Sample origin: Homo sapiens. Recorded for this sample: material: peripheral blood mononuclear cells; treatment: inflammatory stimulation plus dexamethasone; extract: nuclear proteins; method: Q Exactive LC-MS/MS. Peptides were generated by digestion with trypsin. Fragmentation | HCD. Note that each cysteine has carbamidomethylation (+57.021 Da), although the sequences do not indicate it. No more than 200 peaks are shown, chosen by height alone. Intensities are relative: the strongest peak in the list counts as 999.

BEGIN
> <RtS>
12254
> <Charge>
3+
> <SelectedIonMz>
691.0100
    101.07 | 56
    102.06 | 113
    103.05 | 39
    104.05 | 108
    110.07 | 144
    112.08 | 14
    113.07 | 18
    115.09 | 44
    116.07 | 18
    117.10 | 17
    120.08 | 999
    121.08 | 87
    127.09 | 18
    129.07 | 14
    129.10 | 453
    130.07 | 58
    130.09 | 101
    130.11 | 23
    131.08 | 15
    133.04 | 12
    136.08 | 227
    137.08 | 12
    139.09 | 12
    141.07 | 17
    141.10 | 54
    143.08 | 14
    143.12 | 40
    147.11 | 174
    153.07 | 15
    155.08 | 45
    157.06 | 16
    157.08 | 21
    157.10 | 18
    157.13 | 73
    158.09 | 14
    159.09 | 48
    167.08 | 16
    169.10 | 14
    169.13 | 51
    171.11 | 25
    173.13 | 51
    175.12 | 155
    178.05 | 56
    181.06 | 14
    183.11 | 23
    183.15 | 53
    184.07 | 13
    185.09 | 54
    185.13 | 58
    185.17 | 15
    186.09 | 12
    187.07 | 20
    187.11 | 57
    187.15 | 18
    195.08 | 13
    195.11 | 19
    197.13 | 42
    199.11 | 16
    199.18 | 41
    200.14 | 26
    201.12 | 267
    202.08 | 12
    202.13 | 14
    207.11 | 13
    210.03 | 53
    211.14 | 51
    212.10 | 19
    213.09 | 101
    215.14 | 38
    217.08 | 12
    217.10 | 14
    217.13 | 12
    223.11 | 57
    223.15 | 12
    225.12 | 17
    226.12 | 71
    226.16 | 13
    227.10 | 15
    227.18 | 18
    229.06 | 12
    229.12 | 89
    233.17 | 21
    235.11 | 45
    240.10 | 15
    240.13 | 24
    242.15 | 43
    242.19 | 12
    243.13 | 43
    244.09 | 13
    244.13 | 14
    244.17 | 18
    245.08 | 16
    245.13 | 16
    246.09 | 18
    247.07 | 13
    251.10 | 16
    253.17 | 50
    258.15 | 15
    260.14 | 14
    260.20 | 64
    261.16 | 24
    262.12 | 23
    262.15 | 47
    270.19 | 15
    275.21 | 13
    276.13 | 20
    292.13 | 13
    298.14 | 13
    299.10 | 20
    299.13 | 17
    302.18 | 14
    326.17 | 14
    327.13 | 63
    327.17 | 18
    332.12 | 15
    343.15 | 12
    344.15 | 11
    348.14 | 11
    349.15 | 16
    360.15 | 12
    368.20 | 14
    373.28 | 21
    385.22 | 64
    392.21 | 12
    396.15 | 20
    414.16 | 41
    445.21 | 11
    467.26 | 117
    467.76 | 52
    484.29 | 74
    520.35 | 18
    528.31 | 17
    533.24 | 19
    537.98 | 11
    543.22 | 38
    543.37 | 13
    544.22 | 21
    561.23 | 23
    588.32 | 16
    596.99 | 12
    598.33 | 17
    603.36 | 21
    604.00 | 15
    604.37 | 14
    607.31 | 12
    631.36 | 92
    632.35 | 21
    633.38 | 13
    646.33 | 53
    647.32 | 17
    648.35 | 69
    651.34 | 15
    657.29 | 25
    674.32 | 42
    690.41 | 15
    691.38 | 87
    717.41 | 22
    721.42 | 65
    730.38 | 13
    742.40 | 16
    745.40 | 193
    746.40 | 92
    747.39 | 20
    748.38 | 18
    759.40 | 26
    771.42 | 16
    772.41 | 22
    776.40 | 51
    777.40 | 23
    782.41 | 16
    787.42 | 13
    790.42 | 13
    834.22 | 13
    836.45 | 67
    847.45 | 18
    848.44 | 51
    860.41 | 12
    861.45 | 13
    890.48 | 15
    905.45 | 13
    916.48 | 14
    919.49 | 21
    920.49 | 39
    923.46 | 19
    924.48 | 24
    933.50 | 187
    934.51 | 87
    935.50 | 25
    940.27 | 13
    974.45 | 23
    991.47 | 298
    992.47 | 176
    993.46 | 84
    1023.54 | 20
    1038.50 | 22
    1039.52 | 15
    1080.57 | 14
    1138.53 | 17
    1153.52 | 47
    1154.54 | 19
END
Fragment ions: 104.05 [M immonium], 120.08 [F immonium], 121.08 [F immonium M+1], 127.09 [b(2)-NH3(2+)], 129.10 [y(1)-H2O], 130.09 [y(1)-NH3], 130.11 [y(1)-H2O M+1], 147.11 [y(1)], 187.15 [y(3)(2+)], 242.19 [y(2)-H2O], 253.17 [b(2)-NH3], 260.20 [y(2)], 270.19 [b(2)], 327.13 [PDN internal], 349.15 [NSF internal], 360.15 [DFP internal], 368.20 [b(3)-NH3], 373.28 [y(3)], 385.22 [b(3)], 414.16 [PDNS internal], 467.26 [y(8)(2+)], 467.76 [y(8)(2+) M+1], 484.29 [b(4)], 520.35 [y(4)], 561.23 [PDNSF internal], 603.36 [a(5)], 631.36 [b(5)], 674.32 [PDNSFL internal], 717.41 [a(6)], 721.42 [y(6)], 745.40 [b(6)], 746.40 [b(6) M+1], 836.45 [y(7)], 916.48 [y(8)-NH3], 933.50 [y(8)], 934.51 [y(8) M+1], 974.45 [b(8)-NH3], 991.47 [b(8)], 992.47 [b(8) M+1], 1080.57 [y(9)], 1138.53 [b(9)]
Call: LRDVFNMDFPDNSFLLK, 0.90
Theoretical neutral mass: 2070.0244 Da; Error: -7.9 ppm; Intensity explained: 45%; From protein: 1-phosphatidylinositol 4,5-bisphosphate phosphodiesterase beta-2 (PLCB2, Q00722); Protein positions: 81-97; Protein's organism: Homo sapiens; Neutral mass: 2070.008 Da; Residues whose order the peaks leave open: L1-R2, M7-D8, N12-S13